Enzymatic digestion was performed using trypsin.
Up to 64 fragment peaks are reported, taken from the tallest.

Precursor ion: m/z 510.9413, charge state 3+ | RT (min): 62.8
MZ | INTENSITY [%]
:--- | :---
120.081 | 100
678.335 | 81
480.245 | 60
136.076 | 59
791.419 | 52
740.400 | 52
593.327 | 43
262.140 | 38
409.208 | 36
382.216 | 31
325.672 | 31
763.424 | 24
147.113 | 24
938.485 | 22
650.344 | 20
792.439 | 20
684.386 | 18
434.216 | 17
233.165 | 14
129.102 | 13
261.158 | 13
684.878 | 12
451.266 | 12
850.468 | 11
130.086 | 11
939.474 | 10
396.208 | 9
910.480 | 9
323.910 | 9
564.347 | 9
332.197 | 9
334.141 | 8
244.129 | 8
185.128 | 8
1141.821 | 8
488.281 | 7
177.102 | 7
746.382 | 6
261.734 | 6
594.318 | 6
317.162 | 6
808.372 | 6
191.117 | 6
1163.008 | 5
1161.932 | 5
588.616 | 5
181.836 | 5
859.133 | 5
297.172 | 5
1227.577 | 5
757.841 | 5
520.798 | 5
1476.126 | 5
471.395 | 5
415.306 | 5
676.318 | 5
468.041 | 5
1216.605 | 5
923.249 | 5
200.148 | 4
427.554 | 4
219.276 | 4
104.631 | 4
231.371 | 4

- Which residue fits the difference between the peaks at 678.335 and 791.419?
  For a gap of 113.084, the match is leucine or isoleucine (L/I), with residue mass 113.084.

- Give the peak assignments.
  imm. F at 120.081, y_1-H2O at 129.102, y_1-NH3 at 130.086, imm. Y at 136.076, y_1 at 147.113, LA internal at 185.128, FI-CO internal at 233.165, y_2-H2O at 244.129, FI internal at 261.158, y_2 at 262.140, y_5++ at 297.172, FLA internal at 332.197, AFD internal at 334.141, b_6++ at 396.208, y_3 at 409.208, b_3 at 434.216, y_4 at 480.245, y_5 at 593.327, a_5 at 650.344, b_5 at 678.335, y_11++ at 684.386, y_6 at 740.400, a_6 at 763.424, b_6 at 791.419, b_7 at 938.485

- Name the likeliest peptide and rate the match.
  YNRPFIFLAFDK
Reliability: 99%
Other contenders: none

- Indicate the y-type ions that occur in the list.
  y1, y2, y3, y4, y5, y6 and y11.